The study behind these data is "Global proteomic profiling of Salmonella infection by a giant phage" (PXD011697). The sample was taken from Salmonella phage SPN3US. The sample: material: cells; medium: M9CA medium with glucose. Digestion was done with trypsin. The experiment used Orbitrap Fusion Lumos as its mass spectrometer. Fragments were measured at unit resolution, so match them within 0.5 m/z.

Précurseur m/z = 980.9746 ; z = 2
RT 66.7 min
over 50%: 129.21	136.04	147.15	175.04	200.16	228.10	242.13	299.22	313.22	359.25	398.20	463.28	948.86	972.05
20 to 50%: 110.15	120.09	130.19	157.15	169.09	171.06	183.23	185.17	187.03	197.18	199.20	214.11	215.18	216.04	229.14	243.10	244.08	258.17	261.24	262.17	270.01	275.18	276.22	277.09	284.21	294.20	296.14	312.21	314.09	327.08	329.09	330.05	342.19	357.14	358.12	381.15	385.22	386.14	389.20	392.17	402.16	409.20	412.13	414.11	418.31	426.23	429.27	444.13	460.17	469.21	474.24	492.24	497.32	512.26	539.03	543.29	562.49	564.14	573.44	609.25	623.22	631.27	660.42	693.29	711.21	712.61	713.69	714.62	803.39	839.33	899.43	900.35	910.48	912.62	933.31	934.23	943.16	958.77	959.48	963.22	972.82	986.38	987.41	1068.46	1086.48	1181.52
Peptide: LNNTSSYLTQQFTAMNK
ID confidence: 0.99
Chemical formula: C84H133N23O29S | Calculated monoisotopic mass: 1959.9360 Da | Error: -0.7 ppm | Intensity explained: 22% | Observed mass: 1959.935 Da
Assignments:
- y1, 147.15
- y2, 261.24
- y3, 392.17
- y4, 463.28
- y5, 564.14
- y6, 711.21
- y7, 839.33
- y9, 1068.46
- y10, 1181.52
- b2, 228.10
- b3, 342.19
- y6-H2O, 693.29
- b4-NH3, 426.23
- b5-H2O, 512.26
- a2, 200.16
- precursor-H2O 2+, 972.05
- immonium F, 120.09
- immonium Y, 136.04